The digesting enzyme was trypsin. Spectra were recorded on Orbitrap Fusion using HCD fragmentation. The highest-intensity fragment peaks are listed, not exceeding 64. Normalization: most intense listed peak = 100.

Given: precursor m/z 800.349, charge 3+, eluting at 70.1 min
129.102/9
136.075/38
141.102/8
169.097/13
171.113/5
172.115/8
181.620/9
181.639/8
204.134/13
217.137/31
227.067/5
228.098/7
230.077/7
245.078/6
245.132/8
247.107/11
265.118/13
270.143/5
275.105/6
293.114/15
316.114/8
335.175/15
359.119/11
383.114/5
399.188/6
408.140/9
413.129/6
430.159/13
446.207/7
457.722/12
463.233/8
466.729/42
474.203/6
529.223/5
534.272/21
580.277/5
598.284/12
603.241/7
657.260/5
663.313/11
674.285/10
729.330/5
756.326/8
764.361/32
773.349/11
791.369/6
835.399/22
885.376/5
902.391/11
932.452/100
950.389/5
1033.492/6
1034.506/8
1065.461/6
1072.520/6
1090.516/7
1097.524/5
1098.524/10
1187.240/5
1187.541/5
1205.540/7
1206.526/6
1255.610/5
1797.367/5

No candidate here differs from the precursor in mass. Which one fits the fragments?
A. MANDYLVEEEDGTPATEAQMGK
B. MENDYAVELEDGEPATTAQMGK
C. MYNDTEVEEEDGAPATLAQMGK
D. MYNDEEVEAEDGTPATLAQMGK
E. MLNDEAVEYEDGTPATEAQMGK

Answer: E (MLNDEAVEYEDGTPATEAQMGK).

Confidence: 99%
Matched peaks: 129.102 [y1-H2O], 136.075 [immonium Y], 141.102 [int PA-CO], 169.097 [int PA], 171.113 [int AV], 204.134 [y2], 217.137 [a2], 227.067 [int DE-H2O], 230.077 [int ND], 245.078 [int DE], 245.132 [b2], 265.118 [int EY-CO], 270.143 [int TPA], 275.105 [int EY-H2O], 293.114 [int EY], 316.114 [int DEA], 335.175 [y3], 359.119 [int NDE], 399.188 [int PATE], 408.140 [int YED], 430.159 [int NDEA], 446.207 [y4-NH3], 457.722 [y9-H2O^2], 463.233 [y4], 466.729 [y9^2], 474.203 [b4], 534.272 [y5], 598.284 [int PATEAQ], 603.241 [b5], 657.260 [b6-NH3], 663.313 [y6], 674.285 [b6], 756.326 [b7-NH3], 764.361 [y7], 773.349 [b7], 835.399 [y8], 885.376 [b8-NH3], 902.391 [b8], 932.452 [y9], 1033.492 [y10], 1065.461 [b9], 1072.520 [y11-H2O], 1090.516 [y11], 1187.541 [y12-H2O], 1205.540 [y12]